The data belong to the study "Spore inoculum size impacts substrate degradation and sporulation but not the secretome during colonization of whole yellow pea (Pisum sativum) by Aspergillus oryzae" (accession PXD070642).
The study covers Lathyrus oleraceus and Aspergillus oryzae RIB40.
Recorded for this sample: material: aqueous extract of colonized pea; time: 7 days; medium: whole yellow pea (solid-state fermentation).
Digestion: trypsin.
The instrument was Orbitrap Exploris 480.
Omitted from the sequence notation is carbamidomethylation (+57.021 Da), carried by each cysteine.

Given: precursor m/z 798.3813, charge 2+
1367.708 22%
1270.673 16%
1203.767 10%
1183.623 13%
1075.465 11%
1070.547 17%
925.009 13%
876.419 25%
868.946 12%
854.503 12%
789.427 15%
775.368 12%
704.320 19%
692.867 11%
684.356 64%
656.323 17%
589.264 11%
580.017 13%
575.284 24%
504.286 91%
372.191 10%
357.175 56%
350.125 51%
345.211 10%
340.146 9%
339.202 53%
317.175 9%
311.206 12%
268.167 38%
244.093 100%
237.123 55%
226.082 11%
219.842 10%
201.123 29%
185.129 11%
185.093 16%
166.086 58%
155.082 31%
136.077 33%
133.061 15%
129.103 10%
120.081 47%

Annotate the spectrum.
120.081 = imm F, 155.082 = int(PG), 166.086 = y1, 185.129 = int(LA), 226.082 = b2-18, 237.123 = y2, 244.093 = b2, 268.167 = int(PGL), 339.202 = int(PGLA), 340.146 = b3-17, 357.175 = b3, 504.286 = y5, 575.284 = b5, 704.320 = b6, 775.368 = b7, 876.419 = b8, 1075.465 = b10-17

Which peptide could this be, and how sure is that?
{"DQLFAEATSEPGLAF": "99%"}

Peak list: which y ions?
y1, y2 and y5.

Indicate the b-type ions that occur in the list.
b2, b3, b5, b6, b7 and b8.

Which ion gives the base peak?
The ion b2 accounts for m/z 244.093: the first 2 residues (DQ), charge 1+.

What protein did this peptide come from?
saccharopepsin (AO090003000693, Q2UKS5, Aspergillus oryzae), residues 168 to 182.